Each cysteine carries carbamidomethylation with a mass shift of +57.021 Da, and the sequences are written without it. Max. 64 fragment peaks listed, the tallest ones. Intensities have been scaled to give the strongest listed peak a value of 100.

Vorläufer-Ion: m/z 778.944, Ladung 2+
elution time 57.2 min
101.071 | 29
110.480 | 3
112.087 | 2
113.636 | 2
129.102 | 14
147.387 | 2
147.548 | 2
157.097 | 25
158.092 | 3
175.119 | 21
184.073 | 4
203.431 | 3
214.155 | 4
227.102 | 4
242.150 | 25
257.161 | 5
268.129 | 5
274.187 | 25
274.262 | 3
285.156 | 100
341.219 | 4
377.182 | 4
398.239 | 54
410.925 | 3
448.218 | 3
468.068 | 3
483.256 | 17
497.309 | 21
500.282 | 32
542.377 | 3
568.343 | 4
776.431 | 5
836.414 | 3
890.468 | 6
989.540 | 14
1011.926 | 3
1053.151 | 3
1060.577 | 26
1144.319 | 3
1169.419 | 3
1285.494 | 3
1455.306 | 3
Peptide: (carb)-IQLVAVNYIPEVR (0.99)
PTMs: carbamylation on the N-terminus; Explained intensity: 90%; Protein's organism: Homo sapiens; Precursor neutral mass: 1555.873 Da
Peak assignments: y1 +R = 175.12, y2 +V = 274.19, y4 +PE = 500.28, y6 +YI = 776.43, y7 +N = 890.47, y8 +V = 989.54, y9 +A = 1060.58, b1 +(carb)-I = 157.10, b2 +Q = 285.16, b3 +L = 398.24, b4 +V = 497.31, b5 +A = 568.34, y1-NH3 = 158.09, y4-NH3 = 483.26, b2-NH3 = 268.13, a1 = 129.10, a2 = 257.16, int QL-CO = 214.16, int PE = 227.10, int QL = 242.15, int QLV = 341.22, int VNY = 377.18, int AVNY = 448.22, immonium Q = 101.07, immonium R-NH3 = 112.09

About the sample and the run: The sample analysed here came from Homo sapiens. Experimental condition: strain: U1810; material: lung cancer cell line cells; time: 32 h after transfection; method: TMT-10plex, HiRIEF, Q Exactive. Peptides were produced with trypsin as the protease. Fragment ions were generated by HCD.